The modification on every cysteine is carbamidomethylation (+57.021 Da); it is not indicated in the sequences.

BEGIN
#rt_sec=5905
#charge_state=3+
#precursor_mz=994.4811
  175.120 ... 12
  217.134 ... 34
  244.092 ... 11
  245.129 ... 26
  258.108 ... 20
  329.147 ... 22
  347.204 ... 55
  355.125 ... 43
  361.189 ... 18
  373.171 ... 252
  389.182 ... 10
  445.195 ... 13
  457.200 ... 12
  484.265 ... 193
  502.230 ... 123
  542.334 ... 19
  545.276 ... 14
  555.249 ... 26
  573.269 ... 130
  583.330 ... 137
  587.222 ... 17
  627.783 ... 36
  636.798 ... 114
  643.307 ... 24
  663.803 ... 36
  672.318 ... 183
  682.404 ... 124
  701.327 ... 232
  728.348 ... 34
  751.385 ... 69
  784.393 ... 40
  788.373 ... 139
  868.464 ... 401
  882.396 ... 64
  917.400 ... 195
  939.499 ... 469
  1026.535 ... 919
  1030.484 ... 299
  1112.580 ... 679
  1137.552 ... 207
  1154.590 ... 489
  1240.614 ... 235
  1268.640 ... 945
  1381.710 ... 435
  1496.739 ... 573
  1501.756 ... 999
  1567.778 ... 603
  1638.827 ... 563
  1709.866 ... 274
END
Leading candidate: PFQEAQSELNQAAADLNQSAGEVVHATR
Probability correct: 99%
Alternative assignments: nothing close
Chemical formula: C125H197N39O46 | Theoretical neutral mass: 2980.4275 Da | Protein match: Talin-2 (TLN2, Q9Y4G6) | Measured neutral mass: 2980.421 Da | Residues whose order the peaks leave open: P1-F2, Q3-E4, S7-E8, N10-Q11, G21-E22, A26-T27
Identified fragments: 175.120 [y1] | 217.134 [a2] | 245.129 [b2] | 258.108 [internal QE] | 329.147 [internal QEA] | 347.204 [y3] | 457.200 [internal QEAQ] | 484.265 [y4] | 502.230 [b4] | 545.276 [a5] | 555.249 [b5-H2O] | 573.269 [b5] | 583.330 [y5] | 682.404 [y6] | 701.327 [b6] | 784.393 [y15++] | 868.464 [y8] | 917.400 [b8] | 939.499 [y9] | 1026.535 [y10] | 1030.484 [b9] | 1137.552 [y11-NH3] | 1154.590 [y11] | 1240.614 [y24++] | 1268.640 [y12] | 1381.710 [y13] | 1496.739 [y14] | 1567.778 [y15] | 1638.827 [y16] | 1709.866 [y17]

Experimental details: The origin of the sample is Homo sapiens. The proteins were cleaved with trypsin. Instrument for these spectra: Q Exactive.